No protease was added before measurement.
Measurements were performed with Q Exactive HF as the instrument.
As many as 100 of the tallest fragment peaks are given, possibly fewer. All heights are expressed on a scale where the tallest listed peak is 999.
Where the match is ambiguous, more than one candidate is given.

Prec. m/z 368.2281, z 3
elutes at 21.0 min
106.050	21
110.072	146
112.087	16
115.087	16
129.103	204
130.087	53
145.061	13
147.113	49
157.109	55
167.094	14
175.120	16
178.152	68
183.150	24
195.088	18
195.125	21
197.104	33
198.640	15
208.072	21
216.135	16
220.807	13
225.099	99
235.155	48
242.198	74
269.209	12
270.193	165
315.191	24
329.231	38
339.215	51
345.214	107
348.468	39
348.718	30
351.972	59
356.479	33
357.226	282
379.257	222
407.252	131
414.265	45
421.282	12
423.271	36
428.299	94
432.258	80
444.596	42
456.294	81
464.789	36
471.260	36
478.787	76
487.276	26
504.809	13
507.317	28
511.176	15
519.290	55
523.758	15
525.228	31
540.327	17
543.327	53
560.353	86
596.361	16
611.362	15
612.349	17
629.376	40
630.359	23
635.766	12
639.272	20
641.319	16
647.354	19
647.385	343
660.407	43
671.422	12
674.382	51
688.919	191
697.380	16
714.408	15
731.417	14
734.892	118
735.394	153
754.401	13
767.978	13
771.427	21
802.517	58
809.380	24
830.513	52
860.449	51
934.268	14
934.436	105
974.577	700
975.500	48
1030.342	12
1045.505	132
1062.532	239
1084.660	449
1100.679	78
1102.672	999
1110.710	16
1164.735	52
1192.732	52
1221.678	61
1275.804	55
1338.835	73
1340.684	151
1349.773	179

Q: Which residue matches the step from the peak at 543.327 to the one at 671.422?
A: The match is lysine (K): gap 128.095, residue mass 128.095.

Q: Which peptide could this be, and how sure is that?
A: RLSVSKREK
Probability: 99%

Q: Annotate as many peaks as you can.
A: 112.087 = immonium R-NH3, 129.103 = y1-H2O, 130.087 = y1-NH3, 147.113 = y1, 242.198 = a2, 270.193 = b2, 315.191 = y5-H2O²⁺, 329.231 = a3, 339.215 = b3-H2O, 357.226 = b3, 414.265 = b7²⁺, 428.299 = a4, 432.258 = y3, 456.294 = b4, 478.787 = b8²⁺, 543.327 = b5, 560.353 = y4, 629.376 = y5-H2O, 630.359 = y5-NH3, 647.385 = y5, 671.422 = b6, 1102.672 = p

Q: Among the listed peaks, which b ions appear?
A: b2, b3, b4, b5, b6, b7 and b8.